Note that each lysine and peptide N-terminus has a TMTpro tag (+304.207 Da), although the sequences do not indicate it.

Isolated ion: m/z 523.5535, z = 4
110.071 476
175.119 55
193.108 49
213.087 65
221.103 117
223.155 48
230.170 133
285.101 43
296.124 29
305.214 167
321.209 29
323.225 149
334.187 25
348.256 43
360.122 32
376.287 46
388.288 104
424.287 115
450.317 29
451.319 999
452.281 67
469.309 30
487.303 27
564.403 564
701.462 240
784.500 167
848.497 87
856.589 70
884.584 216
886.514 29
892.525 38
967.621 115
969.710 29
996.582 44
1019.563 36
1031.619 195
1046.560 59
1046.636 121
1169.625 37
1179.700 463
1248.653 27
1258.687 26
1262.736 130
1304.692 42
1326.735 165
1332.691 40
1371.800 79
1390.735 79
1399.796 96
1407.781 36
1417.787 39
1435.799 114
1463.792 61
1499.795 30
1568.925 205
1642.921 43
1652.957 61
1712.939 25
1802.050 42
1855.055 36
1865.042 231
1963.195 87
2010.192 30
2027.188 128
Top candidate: FKM(ox)PDM(ox)HIK
Est. probability: 99%
PTMs: oxidation on M3 and oxidation on M6 | Molecular formula: C76[13C]21H158N16[15N]6O23S2 | Share of listed intensity explained: 61% | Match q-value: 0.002 | Taxon: Mus musculus | Measured neutral mass: 2090.185 Da
Ion assignments: 451.32 is y1 +K; 564.40 is y2 +I; 701.46 is y3 +H; 848.50 is y4 +M(ox); 452.28 is b1 +F; 884.58 is b2 +K; 1031.62 is b3 +M(ox); 1390.74 is b6 +PDM(ox); 784.50 is y4-CH4SO; 996.58 is y6-CH4SO; 967.62 is b3-CH4SO; 1179.70 is b5-CH4SO; 1326.74 is b6-CH4SO; 1463.79 is b7-CH4SO; 424.29 is a1; 856.59 is a2; 213.09 is PD internal; 285.10 is M(ox)H internal; 360.12 is M(ox)PD internal; 110.07 is immonium H; 305.21 is cleaved tag

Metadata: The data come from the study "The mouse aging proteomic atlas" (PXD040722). Taxon: Mus musculus. Sample conditions: strain: C57BL/6J; genotype: wild type; mixed in run: ages 6, 15, 24 and 30 months. The peptides result from digestion with trypsin. The experiment used Orbitrap Fusion Lumos as its mass spectrometer.